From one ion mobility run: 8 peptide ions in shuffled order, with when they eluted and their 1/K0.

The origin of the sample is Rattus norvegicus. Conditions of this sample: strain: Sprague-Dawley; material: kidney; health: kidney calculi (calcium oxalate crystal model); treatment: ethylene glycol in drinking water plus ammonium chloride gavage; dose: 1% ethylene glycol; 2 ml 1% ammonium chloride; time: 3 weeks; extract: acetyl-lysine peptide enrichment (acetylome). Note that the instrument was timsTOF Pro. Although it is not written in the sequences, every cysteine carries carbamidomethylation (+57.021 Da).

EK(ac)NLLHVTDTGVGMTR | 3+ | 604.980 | 32.8 min | 0.890
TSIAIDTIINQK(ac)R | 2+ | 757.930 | 41.8 min | 1.038
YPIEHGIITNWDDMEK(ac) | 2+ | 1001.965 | 44.8 min | 1.182
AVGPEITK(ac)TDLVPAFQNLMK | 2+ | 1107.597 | 53.8 min | 1.271
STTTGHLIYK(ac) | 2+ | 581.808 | 23.4 min | 0.918
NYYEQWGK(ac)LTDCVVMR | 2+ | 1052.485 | 49.9 min | 1.203
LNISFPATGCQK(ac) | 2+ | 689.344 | 43.7 min | 0.982
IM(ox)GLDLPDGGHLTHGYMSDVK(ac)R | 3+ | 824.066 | 37.1 min | 0.988